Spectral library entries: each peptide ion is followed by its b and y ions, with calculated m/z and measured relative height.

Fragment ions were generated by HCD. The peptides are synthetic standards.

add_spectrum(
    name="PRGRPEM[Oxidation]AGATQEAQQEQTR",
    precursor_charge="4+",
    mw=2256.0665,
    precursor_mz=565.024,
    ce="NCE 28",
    masses=[175.119,276.167,331.167,380.857,395.196,404.225,423.544,430.715,466.558,484.740,490.237,520.259,532.923,533.268,570.783,575.609,618.623,634.812,645.308,661.326,699.333,734.852,789.385,798.881,860.422,989.465],
    heights=[39,116,38,44,101,184,73,69,264,33,38,366,28,457,533,69,32,882,34,648,1000,552,552,190,191,53],
    ann=["y1+","y2+","y5++","b11+++","y6++","y3+","b12+++","y7++","b13+++","b9++","b14+++","b10++","b15+++","y4+","b11++","b16+++","b17+++","b12++","y11++","y5+","b13++","b14++","y6+","b15++","y7+","y8+"]
)

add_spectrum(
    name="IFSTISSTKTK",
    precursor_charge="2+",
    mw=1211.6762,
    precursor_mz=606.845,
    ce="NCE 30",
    masses=[147.113,248.160,261.160,348.192,376.255,382.729,433.253,449.239,476.769,550.303,562.324,564.335,651.367,764.451,837.435,865.499,952.531,965.530,1066.578,1099.599],
    heights=[52,58,393,69,37,16,29,33,172,231,13,94,421,212,7,225,1000,19,21,200],
    ann=["y1+","y2+","b2+","b3+","y3+","y7++","y8++","b4+","y9++","y10++","b5+","y5+","y6+","y7+","b8+","y8+","y9+","b9+","b10+","y10+"]
)

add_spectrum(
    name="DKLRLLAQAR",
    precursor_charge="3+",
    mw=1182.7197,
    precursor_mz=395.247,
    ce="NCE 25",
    masses=[175.119,187.611,223.130,244.129,246.156,257.161,279.672,313.703,370.245,374.215,405.763,414.264,445.252,469.793,470.806,505.311,513.314,534.854,558.336,626.398,671.420,739.482,810.520],
    heights=[20,5,14,27,39,26,4,30,59,98,23,123,243,7,1000,3,15,39,36,22,17,11,7],
    ann=["y1+","y3++","y4++","b2+","y2+","b4++","y5++","b5++","b6++","y3+","b7++","y7++","y4+","b8++","y8++","b9++","b4+","y9++","y5+","b5+","y6+","b6+","b7+"]
)